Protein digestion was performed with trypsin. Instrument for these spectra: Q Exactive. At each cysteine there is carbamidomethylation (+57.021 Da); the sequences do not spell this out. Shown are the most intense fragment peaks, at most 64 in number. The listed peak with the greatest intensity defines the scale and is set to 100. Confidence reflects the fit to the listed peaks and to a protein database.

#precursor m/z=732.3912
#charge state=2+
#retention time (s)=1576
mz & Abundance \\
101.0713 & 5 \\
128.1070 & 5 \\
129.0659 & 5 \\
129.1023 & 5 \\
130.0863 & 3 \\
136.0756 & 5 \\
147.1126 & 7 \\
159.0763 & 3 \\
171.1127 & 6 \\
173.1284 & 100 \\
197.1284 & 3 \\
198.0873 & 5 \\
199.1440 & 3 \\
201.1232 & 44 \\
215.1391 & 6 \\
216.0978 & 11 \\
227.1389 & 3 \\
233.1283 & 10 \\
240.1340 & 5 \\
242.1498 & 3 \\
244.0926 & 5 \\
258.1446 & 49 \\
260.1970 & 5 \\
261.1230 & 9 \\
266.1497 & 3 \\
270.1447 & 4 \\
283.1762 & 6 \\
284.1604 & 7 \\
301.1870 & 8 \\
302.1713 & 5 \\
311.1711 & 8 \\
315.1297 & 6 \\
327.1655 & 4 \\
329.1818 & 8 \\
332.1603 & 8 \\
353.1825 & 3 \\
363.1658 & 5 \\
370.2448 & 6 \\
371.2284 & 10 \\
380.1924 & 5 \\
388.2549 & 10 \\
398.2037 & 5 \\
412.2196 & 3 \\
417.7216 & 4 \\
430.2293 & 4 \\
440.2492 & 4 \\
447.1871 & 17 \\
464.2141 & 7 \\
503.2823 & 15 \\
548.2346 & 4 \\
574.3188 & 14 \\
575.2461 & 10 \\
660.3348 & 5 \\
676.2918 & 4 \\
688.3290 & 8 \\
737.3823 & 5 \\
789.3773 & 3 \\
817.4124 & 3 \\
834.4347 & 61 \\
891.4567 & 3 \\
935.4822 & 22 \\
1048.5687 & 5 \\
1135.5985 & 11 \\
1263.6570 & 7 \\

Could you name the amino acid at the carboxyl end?
Residue: lysine (K).

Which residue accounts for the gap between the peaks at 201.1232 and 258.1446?
The match is glycine (G): gap 57.0214, residue mass 57.0215.

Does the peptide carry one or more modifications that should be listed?
No, nothing to report.

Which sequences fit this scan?
SLGASLTPYADQLK
Certainty: very strong

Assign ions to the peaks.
{"y(1)": 147.1126, "y(2)": 260.1970, "y(3)": 388.2549, "y(4)": 503.2823, "y(5)": 574.3188, "y(6)": 737.3823, "y(7)": 834.4347, "y(7)++": 417.7216, "y(8)": 935.4822, "y(9)": 1048.5687, "y(10)": 1135.5985, "y(12)": 1263.6570, "b(2)": 201.1232, "b(3)": 258.1446, "b(4)": 329.1818, "y(1)-H2O": 129.1023, "y(1)-NH3": 130.0863, "y(3)-H2O": 370.2448, "y(3)-NH3": 371.2284, "y(7)-NH3": 817.4124, "b(3)-H2O": 240.1340, "b(4)-H2O": 311.1711, "b(5)-H2O": 398.2037, "a(2)": 173.1284, "a(4)": 301.1870, "int GA": 129.0659, "int AS": 159.0763, "int LG": 171.1127, "int LT-H2O": 197.1284, "int GAS-H2O": 198.0873, "int LT": 215.1391, "int GAS": 216.0978, "int PY-CO": 233.1283, "int QL": 242.1498, "int DQ": 244.0926, "int PY": 261.1230, "int SLT-H2O": 284.1604, "int SLT": 302.1713, "int ADQ": 315.1297, "int PYA": 332.1603, "int PYAD": 447.1871, "int PYADQ": 575.2461, "int PYADQL": 688.3290, "immonium Q": 101.0713, "immonium Y": 136.0756}